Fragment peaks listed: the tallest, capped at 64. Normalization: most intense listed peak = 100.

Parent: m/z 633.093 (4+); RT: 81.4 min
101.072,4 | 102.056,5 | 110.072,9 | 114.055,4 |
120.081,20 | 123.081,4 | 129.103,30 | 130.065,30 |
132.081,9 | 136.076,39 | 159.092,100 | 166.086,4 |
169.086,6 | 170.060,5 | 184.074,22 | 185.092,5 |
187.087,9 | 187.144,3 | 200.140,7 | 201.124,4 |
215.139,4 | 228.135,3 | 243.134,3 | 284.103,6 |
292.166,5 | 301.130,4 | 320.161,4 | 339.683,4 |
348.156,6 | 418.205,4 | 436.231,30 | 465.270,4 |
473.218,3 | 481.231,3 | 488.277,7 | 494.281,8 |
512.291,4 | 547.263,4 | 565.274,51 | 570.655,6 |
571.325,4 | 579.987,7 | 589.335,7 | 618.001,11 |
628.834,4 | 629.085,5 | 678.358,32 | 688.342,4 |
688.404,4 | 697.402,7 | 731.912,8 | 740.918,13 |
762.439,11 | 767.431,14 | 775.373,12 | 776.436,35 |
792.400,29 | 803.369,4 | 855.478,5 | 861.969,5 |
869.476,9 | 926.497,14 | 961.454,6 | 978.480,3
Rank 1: (ac)-AAYKLVLIRHGESAWNLENRF
Estimated confidence: firm
Modified residues: acetylation on the N-terminus; Molecular formula: C116H177N33O31; Matched intensity: 75%; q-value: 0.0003; Source protein: Phosphoglycerate mutase 1 (Pgam1, Q9DBJ1); Location: 2-22; Observed mass: 2528.343 Da
Peak identities:
mz,ion
102.056,imm(E)
110.072,imm(H)
114.055,b_1
120.081,imm(F)
136.076,imm(Y)
159.092,imm(W)
166.086,y_1
185.092,b_2
200.140,internal NL-CO
215.139,internal LE-CO
228.135,internal NL
243.134,internal LE
292.166,internal YK
301.130,internal WN
320.161,a_3
339.683,y_5^2
348.156,b_3
436.231,y_3
465.270,b_12^3
481.231,y_7-NH3^2
494.281,b_13^3
547.263,y_4-H2O
565.274,y_4
571.325,b_5-H2O
579.987,b_15^3
589.335,b_5
618.001,b_16^3
628.834,precursor-NH3^4
629.085,precursor-NH3^4 13C
678.358,y_5
688.404,b_6
697.402,b_12^2
731.912,b_13-H2O^2
740.918,b_13^2
767.431,b_14-H2O^2
775.373,y_6-NH3
776.436,b_14^2
792.400,y_6
869.476,b_15^2
926.497,b_16^2
961.454,y_7-NH3
978.480,y_7

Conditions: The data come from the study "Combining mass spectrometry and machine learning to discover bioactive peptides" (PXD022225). Derived from Mus musculus. Peptidome map of seven metabolically active mouse tissues (liver, muscle, ileum, brain, pancreas, epididymal and subcutaneous fat) from four diabetes-research mouse groups: leptin receptor-deficient db/db versus db/+ on C57BL/KS, and C57BL/6J on low-fat versus high-fat diet, with 12 animals per group. The data were used to train a machine learning model that ranks candidate bioactive peptides, some of which were then tested for function. Heat-stabilized tissue extracted with 0.5% acetic acid or 6 M urea, 10 kDa MWCO filtration, C8 StageTips, no reduction/alkylation; nano-LC C18 160 min gradient on Q Exactive/QE HF, top6 HCD DDA. Conditions of this sample: material: brain; strain: C57BL/KS; genotype: Lepr db/+; health: lean control; time: age 15 weeks. Digestion protocol: none (no protease). The technique used to fragment the peptides was HCD.